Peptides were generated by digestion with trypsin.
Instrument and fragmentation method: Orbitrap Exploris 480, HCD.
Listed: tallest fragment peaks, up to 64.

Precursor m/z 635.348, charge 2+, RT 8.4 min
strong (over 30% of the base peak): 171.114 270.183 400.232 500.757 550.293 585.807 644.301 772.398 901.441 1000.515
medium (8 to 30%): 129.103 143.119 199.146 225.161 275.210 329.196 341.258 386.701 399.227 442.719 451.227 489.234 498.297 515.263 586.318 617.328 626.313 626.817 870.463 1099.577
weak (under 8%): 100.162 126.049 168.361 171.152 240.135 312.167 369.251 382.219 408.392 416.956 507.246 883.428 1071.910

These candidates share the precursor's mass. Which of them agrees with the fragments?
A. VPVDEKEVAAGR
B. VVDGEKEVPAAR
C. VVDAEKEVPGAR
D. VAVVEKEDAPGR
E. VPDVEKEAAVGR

Which one? D, VAVVEKEDAPGR. Matched b and y ions stand at 1 for A, 2 for B, 4 for C, 18 for D and 1 for E.

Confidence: high, 99%
Peak annotations: 143.119 -> a2, 171.114 -> b2, 199.146 -> int(VV), 270.183 -> b3, 312.167 -> y3-NH3, 329.196 -> y3, 341.258 -> a4, 369.251 -> b4, 382.219 -> y4-H2O, 386.701 -> y7++, 399.227 -> int(AVVE), 400.232 -> y4, 451.227 -> y8++, 498.297 -> b5, 500.757 -> y9++, 515.263 -> y5, 550.293 -> y10++, 585.807 -> y11++, 644.301 -> y6, 772.398 -> y7, 870.463 -> b8, 883.428 -> y8-H2O, 901.441 -> y8, 1000.515 -> y9, 1099.577 -> y10